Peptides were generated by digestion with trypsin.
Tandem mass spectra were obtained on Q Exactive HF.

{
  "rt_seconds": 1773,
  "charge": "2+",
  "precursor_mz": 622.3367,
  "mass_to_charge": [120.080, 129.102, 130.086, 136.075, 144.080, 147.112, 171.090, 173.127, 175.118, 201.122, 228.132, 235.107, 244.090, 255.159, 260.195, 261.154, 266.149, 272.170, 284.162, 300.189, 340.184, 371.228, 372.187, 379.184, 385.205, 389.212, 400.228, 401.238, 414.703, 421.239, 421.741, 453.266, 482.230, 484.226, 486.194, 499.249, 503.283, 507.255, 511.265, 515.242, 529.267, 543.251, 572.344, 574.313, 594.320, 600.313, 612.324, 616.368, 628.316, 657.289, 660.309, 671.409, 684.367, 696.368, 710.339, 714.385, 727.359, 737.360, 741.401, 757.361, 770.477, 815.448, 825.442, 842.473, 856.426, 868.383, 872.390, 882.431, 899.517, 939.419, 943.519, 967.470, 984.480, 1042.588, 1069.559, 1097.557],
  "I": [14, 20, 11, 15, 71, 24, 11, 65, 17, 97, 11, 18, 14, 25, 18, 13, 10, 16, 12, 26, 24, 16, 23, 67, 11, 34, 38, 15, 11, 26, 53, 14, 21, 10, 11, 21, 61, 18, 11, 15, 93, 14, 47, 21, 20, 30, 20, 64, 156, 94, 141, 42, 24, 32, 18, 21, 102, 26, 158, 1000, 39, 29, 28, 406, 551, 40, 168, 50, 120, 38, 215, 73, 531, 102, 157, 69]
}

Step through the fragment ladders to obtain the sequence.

The 2+ precursor at m/z 622.3367 corresponds to a neutral mass of 1242.659 Da.

From a start of water plus a proton (19.018), the y ions read from the C-terminal end:
y1 147.112: +128.094 = K
y2 260.195: +113.083 = L/I
y4 503.283: +243.088 = a gap consistent with D + Q, or E + N, or G + W
y5 616.368: +113.085 = L/I
Whole peptide (MH+) minus the last y ion: 627.30 = a gap, not read here

From the N-terminus, the b series, with one proton (1.007) as its origin:
b? 515.242: +514.235 = a gap, not read here
b? 628.316: +113.074 = L/I
b? 741.401: +113.085 = L/I
b? 856.426: +115.025 = D
b? 984.480: +128.054 = Q
b? 1097.557: +113.077 = L/I
MH+ minus water minus the last b ion: 128.10 = K

Together the steps give (514.235 Da)LLDQLK, with each open stretch written as its mass. Mass does not tell L from I, so L stands for either.

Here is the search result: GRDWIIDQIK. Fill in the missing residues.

GRDW accounts for the 514.235 gap (calc. 514.229).
The peptide's calculated mass is 1242.672 Da.

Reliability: high
Fragment annotation: 147.112 = y1 | 260.195 = y2 | 503.283 = y4 | 616.368 = y5 | 515.242 = b4 | 628.316 = b5 | 741.401 = b6 | 856.426 = b7 | 984.480 = b8 | 1097.557 = b9 | 129.102 = y1-H2O | 130.086 = y1-NH3 | 371.228 = y3-NH3 | 967.470 = b8-NH3 | 484.226 = b8-NH3^2